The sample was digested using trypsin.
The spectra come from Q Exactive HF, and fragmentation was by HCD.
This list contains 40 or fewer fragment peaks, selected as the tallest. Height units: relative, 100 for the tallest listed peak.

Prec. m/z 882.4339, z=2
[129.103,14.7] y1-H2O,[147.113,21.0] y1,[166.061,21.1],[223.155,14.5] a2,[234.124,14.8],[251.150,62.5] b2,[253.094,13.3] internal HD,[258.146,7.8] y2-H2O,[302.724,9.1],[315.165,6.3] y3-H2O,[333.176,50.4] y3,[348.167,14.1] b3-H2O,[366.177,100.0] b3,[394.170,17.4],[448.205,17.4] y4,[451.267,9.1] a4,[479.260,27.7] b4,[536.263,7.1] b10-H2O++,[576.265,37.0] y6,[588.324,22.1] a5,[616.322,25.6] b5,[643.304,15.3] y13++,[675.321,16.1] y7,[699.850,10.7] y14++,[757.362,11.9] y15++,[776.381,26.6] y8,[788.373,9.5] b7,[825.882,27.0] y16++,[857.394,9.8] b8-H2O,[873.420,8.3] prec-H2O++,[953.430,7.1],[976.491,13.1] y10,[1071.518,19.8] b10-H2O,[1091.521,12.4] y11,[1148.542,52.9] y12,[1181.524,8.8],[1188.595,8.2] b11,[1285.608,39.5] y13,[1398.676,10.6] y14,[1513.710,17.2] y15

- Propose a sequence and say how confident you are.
  LHDLHGDSITVGADGEK (0.99)

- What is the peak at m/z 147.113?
  What appears at m/z 147.113 is y1, namely the last residue (K), charge 1+.

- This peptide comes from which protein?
  Small ribosomal subunit protein eS1 (rps-3A, P48154, Caenorhabditis elegans), residues 226 to 242.

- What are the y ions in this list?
  y1, y3, y4, y6, y7, y8, y10, y11, y12, y13, y14, y15 and y16.

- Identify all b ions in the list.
  b2, b3, b4, b5, b7 and b11.